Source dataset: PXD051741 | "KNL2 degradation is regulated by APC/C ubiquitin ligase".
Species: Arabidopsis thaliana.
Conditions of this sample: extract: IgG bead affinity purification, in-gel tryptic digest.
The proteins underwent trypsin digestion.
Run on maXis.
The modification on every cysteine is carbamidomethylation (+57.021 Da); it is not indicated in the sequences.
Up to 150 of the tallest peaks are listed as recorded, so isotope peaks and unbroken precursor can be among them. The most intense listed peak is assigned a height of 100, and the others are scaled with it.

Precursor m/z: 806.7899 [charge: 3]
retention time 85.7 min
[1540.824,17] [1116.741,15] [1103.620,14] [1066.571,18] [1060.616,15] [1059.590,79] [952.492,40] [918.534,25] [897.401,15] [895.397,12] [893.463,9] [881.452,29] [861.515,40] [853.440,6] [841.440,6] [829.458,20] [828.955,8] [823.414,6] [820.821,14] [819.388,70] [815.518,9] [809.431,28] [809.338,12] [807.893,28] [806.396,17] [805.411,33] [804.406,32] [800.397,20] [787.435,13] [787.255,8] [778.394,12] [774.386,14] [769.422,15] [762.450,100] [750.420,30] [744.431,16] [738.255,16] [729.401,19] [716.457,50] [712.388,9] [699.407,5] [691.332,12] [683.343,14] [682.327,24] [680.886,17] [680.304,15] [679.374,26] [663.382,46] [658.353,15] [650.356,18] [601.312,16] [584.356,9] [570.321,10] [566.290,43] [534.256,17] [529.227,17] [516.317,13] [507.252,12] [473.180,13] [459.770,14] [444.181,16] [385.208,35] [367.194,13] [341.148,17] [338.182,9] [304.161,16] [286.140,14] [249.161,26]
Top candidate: HIIEGIVVGLDNVDEVIELITK, strong, 90%
Molecular formula: C109H184N26O35
Matched intensity: 32%
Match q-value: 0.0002
Residues whose order the peaks leave open: H1-I6, D11-V13, D14-E15, I17-K22
Ions assigned: 286.140 int. GLD; 385.208 int. VGLD; 459.770 b9²⁺; 516.317 b10²⁺; 663.382 b6; 716.457 y6; 744.431 b7-H2O; 762.450 b7; 815.518 y7; 828.955 y15²⁺; 861.515 b8; 918.534 b9; 1059.590 y9; 1540.824 y14-NH3